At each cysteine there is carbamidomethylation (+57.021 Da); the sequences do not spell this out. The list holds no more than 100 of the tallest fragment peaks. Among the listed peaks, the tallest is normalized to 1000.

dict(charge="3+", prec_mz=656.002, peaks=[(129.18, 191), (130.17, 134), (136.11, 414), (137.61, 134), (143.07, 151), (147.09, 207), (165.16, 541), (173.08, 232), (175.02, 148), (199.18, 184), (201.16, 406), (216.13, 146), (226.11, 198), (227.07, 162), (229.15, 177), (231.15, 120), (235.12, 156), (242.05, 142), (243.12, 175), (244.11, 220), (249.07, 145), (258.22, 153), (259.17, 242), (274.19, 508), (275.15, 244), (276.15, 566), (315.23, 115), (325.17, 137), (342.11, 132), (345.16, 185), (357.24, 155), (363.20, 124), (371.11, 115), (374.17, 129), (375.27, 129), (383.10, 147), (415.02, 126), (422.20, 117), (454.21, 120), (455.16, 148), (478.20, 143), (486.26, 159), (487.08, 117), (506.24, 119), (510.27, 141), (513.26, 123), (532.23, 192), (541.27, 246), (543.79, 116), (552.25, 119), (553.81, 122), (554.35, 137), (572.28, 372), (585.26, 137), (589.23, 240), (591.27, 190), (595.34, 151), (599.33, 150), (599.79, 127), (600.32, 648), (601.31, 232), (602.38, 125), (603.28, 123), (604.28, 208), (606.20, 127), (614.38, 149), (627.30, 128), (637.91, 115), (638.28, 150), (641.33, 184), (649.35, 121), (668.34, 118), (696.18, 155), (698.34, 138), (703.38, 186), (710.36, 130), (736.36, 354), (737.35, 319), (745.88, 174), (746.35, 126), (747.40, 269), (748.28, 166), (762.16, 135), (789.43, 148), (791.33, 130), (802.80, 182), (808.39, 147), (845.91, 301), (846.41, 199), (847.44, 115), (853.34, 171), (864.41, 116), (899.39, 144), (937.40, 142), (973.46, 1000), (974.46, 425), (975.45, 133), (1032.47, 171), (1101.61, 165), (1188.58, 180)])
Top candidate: FQSINSTSKPEFPQVEK (0.99)
Bond coverage: 8 of 16
Measured neutral mass: 1964.984 Da
Order not shown by the fragments: F1-S3, N5-T7, P10-E11, P13-E16
Peak assignments:
147.09  y1
259.17  y2-17 or b2-17
276.15  y2 or b2
345.16  b3-18
357.24  y3-18
363.20  b3
486.26  y4-17
572.28  b5-18
600.32  y5
601.31  y5 13C
745.88  y13^2
747.40  y6
748.28  y6 13C
845.91  y15^2 or b15^2
973.46  y8
974.46  y8 13C
1101.61  y9
1188.58  y10

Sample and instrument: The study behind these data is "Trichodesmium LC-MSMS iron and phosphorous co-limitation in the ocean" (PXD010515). organism=Trichodesmium erythraeum IMS101. Sample conditions: strain: IMS101. Cleavage enzyme: trypsin. The instrument was Orbitrap Fusion. Fragments were measured at unit resolution, so match them within 0.5 m/z.